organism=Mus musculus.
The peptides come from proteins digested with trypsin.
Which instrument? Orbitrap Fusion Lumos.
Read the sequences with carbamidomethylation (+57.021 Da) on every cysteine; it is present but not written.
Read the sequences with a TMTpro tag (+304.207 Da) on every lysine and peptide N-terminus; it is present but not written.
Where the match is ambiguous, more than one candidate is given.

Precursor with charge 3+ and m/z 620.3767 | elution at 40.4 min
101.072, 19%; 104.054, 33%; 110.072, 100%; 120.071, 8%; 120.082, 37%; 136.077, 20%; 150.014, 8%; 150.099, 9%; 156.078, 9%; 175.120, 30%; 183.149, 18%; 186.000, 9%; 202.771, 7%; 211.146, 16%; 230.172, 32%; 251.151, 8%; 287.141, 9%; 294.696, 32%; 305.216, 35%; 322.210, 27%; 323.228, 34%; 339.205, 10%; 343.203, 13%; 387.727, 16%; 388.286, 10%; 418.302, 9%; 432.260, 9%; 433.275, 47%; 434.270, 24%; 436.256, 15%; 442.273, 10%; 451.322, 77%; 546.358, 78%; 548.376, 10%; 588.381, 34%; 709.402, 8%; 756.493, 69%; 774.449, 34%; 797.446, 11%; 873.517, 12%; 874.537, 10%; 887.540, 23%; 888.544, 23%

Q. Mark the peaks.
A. y1 +K at 451.322; y2 +H at 588.381; y2²⁺ at 294.696; y4 +GE at 774.449; y4²⁺ at 387.727; y5 +V at 873.517; b1 +Q at 433.275; b2 +L at 546.358; b4 +PL at 756.493; b5 +M at 887.540; int. LP-CO at 183.149; int. LP at 211.146; immonium Q at 101.072; immonium M at 104.054; immonium H at 110.072; intact tag at 305.216; b5 isotope at 888.544

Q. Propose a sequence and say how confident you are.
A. QLPLMVVGEHK, 0.99

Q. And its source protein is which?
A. WD repeat-containing protein 47 (Wdr47, Q8CGF6), residues 879 to 889.

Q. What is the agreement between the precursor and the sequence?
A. The theoretical m/z is 620.3738, which gives an error of +4.7 ppm.